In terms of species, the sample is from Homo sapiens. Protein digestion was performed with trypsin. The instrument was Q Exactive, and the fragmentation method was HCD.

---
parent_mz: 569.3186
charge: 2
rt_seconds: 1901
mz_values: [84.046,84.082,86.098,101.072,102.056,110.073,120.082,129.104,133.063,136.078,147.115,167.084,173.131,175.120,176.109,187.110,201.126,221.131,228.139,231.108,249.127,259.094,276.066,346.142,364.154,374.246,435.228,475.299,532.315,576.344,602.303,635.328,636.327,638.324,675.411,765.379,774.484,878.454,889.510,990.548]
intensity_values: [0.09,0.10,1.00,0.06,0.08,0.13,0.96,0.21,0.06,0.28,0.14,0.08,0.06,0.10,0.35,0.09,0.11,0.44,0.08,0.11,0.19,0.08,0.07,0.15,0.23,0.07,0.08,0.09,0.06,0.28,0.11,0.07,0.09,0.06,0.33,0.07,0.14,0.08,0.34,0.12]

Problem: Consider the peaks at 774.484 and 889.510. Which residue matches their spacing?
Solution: The gap equals 115.026 and corresponds to aspartate (D), which has a residue mass of 115.027.

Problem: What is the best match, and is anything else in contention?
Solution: FTDVVTTNLK
P(correct): 0.99
Alternative assignments: n/a

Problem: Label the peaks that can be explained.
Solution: 84.082: K-NH3 immonium | 86.098: L/I immonium | 120.082: F immonium | 129.104: y1-H2O | 147.115: y1 | 173.131: internal VT-CO | 201.126: internal VT | 221.131: a2 | 228.139: internal NL | 249.127: b2 | 346.142: b3-H2O | 364.154: b3 | 374.246: y3 | 475.299: y4 | 576.344: y5 | 675.411: y6 | 774.484: y7 | 889.510: y8 | 990.548: y9

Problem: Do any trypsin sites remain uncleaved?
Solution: Missed cleavages: none.

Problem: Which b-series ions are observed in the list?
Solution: b2 and b3.

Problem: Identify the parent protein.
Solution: Vesicle-associated membrane protein-associated protein A (VAPA, Q9P0L0), residues 29 to 38 (not unique: other genes encoding it, 1).

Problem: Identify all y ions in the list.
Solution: y1, y3, y4, y5, y6, y7, y8 and y9.